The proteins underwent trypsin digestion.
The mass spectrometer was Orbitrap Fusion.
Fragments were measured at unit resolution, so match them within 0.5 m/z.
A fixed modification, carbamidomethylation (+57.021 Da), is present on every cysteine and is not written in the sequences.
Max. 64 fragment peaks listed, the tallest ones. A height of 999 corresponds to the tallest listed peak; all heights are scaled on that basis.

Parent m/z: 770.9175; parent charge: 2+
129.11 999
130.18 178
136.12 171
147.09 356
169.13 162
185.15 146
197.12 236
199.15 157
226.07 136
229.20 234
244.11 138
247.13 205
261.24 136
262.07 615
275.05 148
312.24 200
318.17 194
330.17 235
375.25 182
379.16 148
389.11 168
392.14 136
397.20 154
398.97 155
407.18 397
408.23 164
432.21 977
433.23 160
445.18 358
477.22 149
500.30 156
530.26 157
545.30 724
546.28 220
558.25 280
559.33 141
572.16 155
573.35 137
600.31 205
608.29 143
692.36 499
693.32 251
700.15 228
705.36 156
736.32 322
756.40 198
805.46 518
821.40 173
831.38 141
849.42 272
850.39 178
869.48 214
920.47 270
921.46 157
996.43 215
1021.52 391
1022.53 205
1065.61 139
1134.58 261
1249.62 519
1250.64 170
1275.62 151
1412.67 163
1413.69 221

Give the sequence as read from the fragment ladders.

Precursor: m/z 770.9175; charge: 2+; neutral mass: 1539.820 Da.

For the y series, read from the C-terminus and start from water plus a proton (19.018):
y1 147.09: +128.07 = K/Q
y2 262.07: +114.98 = D
y3 375.25: +113.18 = L/I
y4 432.21: +56.96 = G
y5 545.30: +113.09 = L/I
y6 692.36: +147.06 = F
y7 805.46: +113.10 = L/I
y8 920.47: +115.01 = D
y9 1021.52: +101.05 = T
y10 1134.58: +113.06 = L/I
y11 1249.62: +115.04 = D
y12 1412.67: +163.05 = Y
Beyond the last y ion, up to the whole peptide (MH+): 128.16 = K/Q

b ladder, starting at 1.007 for a proton, read from the N-terminus:
b? 407.18: +406.17 = an unassigned stretch
b? 736.32: +329.14 = an unassigned stretch
b? 849.42: +113.10 = L/I
b? 996.43: +147.01 = F

The matched peptide is KYDLTDLFLGLDK, calculated mass 1539.818 Da. Telling L from I or K from Q takes more than these masses.

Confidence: 99%
Fragment annotation:
y1-18: 129.11
imm Y: 136.12
y1: 147.09
y2-18: 244.11
y2: 262.07
b2-17: 275.05
y3: 375.25
a3: 379.16
b3-18: 389.11
b3: 407.18
y4: 432.21
y4 isotope: 433.23
y5: 545.30
y5 isotope: 546.28
y6: 692.36
y6 isotope: 693.32
b6: 736.32
y7: 805.46
a7: 821.40
b7-18: 831.38
b7: 849.42
b7 isotope: 850.39
y8: 920.47
y8 isotope: 921.46
b8: 996.43
y9: 1021.52
y9 isotope: 1022.53
y10: 1134.58
y11: 1249.62
y11 isotope: 1250.64
y12: 1412.67